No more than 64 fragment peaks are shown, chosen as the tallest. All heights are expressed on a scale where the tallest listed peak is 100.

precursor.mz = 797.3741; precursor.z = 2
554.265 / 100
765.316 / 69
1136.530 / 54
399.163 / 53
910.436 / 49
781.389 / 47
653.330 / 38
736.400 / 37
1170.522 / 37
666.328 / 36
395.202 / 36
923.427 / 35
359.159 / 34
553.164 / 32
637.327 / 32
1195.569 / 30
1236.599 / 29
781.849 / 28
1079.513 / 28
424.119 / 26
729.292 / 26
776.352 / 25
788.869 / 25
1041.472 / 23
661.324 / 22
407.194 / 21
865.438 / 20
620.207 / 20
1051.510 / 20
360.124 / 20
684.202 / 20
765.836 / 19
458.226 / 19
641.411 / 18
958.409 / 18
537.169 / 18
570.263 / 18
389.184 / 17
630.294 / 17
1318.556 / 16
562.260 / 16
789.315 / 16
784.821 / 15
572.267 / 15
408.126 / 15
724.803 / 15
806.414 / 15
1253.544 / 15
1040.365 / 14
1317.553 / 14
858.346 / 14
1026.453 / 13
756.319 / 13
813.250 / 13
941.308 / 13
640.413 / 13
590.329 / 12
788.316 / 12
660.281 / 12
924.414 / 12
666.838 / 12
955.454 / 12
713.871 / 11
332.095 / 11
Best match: DTAAVGGVFDVSNADR
Estimated confidence: 99%
Formula: C66H104N20O26; Theoretical neutral mass: 1592.7431 Da; Precursor error: -5.9 ppm; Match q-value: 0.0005; Protein: Creatine kinase B-type (CKB, P12277); Species: Homo sapiens
Identified fragments: 562.26 (y5); 661.32 (y6); 776.35 (y7); 923.43 (y8); 1079.51 (y10); 1136.53 (y11); 359.16 (b4); 458.23 (b5); 572.27 (b7); 554.27 (b7-H2O); 653.33 (b8-H2O); 788.87 (p-NH3^2)

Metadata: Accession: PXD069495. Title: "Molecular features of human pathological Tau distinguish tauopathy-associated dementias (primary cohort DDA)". Sample from Homo sapiens. Sample details: material: cerebral cortex; clinical group: chronic traumatic encephalopathy; extract: sarkosyl-insoluble fraction. enzyme=trypsin. Mass spectrometer: timsTOF Pro.